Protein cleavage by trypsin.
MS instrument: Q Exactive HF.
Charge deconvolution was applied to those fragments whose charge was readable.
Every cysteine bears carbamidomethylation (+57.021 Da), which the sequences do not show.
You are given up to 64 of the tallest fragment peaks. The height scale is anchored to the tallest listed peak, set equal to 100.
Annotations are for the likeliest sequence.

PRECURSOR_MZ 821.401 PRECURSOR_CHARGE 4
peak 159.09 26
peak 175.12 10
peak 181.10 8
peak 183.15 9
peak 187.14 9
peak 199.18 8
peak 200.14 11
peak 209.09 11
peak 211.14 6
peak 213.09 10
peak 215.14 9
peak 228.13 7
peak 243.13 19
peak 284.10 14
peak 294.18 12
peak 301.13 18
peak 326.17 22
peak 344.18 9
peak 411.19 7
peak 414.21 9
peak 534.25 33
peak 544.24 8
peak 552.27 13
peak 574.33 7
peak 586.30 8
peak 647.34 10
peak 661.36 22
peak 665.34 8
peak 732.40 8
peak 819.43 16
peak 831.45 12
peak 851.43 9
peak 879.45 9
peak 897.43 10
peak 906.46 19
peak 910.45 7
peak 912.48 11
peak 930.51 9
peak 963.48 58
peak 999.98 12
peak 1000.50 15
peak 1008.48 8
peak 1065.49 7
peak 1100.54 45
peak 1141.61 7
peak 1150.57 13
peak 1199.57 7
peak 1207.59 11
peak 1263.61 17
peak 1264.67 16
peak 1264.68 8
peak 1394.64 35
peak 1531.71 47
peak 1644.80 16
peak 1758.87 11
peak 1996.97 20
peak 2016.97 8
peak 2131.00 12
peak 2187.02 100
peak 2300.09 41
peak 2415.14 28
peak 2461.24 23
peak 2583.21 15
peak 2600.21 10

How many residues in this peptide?
29 amino acid residues.

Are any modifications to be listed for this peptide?
No, none.

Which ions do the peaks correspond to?
y1+ +R (175.12), y5+ (574.33), y6+ +S (661.36), y7+ +A (732.40), y8+ +S (819.43), y9+ +S (906.46), y10+ +G (963.48), y11+ +H (1100.54), y12+ +Y (1263.61), y13+ +M (1394.64), y14+ +H (1531.71), y15+ +L (1644.80), y16++ +L (879.45), y19++ +DQE (1065.49), y20+ +G (2187.02), y21+ +L (2300.09), y21++ (1150.57), y22++ +N (1207.59), y23+ +W (2600.21), y18-H2O+ (1996.97), y23-NH3+ (2583.21), b2-H2O+ (209.09), b5-H2O+ (552.27), b6-H2O+ (665.34), b7-H2O+ (851.43), internal-PI-CO (183.15), internal-TL-CO (187.14), internal-NL-CO (200.14), internal-PI (211.14), internal-TL (215.14), internal-NL (228.13), internal-IE (243.13), internal-WN (301.13), internal-IET-H2O (326.17), internal-IET (344.18), internal-LWN (414.21), imm. W (159.09)

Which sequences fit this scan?
EPIETLWNLGDQELLHMYHGSSASTLQGR
Chance of being right: 99%
Other candidates: none found